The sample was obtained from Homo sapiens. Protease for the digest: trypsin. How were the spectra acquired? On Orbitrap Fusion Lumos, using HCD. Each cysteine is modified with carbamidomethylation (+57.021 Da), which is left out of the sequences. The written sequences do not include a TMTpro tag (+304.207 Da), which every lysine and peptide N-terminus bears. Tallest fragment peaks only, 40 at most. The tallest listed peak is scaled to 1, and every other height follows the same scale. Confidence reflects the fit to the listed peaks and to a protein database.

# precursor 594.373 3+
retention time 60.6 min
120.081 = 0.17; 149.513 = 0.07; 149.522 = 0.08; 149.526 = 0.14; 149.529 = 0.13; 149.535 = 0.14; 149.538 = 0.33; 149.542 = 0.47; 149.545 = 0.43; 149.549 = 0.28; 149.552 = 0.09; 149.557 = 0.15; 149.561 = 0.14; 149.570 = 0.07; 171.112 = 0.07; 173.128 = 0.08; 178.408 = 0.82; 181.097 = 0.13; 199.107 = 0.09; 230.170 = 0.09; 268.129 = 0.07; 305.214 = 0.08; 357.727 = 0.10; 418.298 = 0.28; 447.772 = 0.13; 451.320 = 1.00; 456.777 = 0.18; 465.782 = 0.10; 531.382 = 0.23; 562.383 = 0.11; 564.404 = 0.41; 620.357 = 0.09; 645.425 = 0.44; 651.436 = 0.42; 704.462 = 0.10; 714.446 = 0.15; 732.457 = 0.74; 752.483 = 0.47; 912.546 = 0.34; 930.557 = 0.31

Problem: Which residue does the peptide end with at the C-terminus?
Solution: Lysine, symbol K.

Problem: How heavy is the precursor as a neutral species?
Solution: The value is 1780.097 Da, the product of (m/z − 1.00728) and 3.

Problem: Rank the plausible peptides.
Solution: ILNSPTVTSIK (99%)

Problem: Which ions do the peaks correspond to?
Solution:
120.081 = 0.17 unassigned; 149.513 = 0.07 unassigned; 149.522 = 0.08 unassigned; 149.526 = 0.14 unassigned; 149.529 = 0.13 unassigned; 149.535 = 0.14 unassigned; 149.538 = 0.33 unassigned; 149.542 = 0.47 unassigned; 149.545 = 0.43 unassigned; 149.549 = 0.28 unassigned; 149.552 = 0.09 unassigned; 149.557 = 0.15 unassigned; 149.561 = 0.14 unassigned; 149.570 = 0.07 unassigned; 171.112 = 0.07 int. PT-28; 173.128 = 0.08 unassigned; 178.408 = 0.82 unassigned; 181.097 = 0.13 int. PT-18; 199.107 = 0.09 int. PT; 230.170 = 0.09 unassigned; 268.129 = 0.07 unassigned; 305.214 = 0.08 tag ion; 357.727 = 0.10 unassigned; 418.298 = 0.28 b1; 447.772 = 0.13 unassigned; 451.320 = 1.00 y1; 456.777 = 0.18 unassigned; 465.782 = 0.10 unassigned; 531.382 = 0.23 b2; 562.383 = 0.11 unassigned; 564.404 = 0.41 y2; 620.357 = 0.09 unassigned; 645.425 = 0.44 b3; 651.436 = 0.42 y3; 704.462 = 0.10 a4; 714.446 = 0.15 b4-18; 732.457 = 0.74 b4; 752.483 = 0.47 y4; 912.546 = 0.34 b6-18; 930.557 = 0.31 b6

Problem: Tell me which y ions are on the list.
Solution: y1, y2, y3 and y4.

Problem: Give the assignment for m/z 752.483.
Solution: m/z 752.483 is y4: the last 4 residues (TSIK), charge 1+.

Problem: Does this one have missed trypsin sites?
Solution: Zero.